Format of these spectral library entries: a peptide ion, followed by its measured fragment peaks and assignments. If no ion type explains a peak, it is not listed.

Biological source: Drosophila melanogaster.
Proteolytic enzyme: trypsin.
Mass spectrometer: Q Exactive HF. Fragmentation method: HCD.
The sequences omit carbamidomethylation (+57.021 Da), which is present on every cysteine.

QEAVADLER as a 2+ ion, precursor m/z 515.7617
603.309 999 [y5]
773.415 623 [y7]
506.756 600 [p-H2O++]
72.081 533 [imm(V)]
417.246 445 [y3]
702.377 333 [y6]
175.119 333 [y1]
532.273 300 [y4]
240.097 263 [b2-H2O]
84.045 200 [imm(E-H2O)]
143.118 189 [int(AV-CO)]
312.117 161 [b3-NH3]
230.113 150 [a2]
86.097 149 [imm(L/I)]
311.133 141 [b3-H2O]
241.081 133 [b2-NH3]
258.109 132 [b2]
596.266 100 [b6-H2O]
101.071 94 [a1]
329.146 91 [b3]
410.206 80 [b4-H2O]
902.463 67 [y8]
411.191 54 [b4-NH3]
171.113 53 [int(AV)]
102.055 53 [imm(E)]
Confidence: 0.99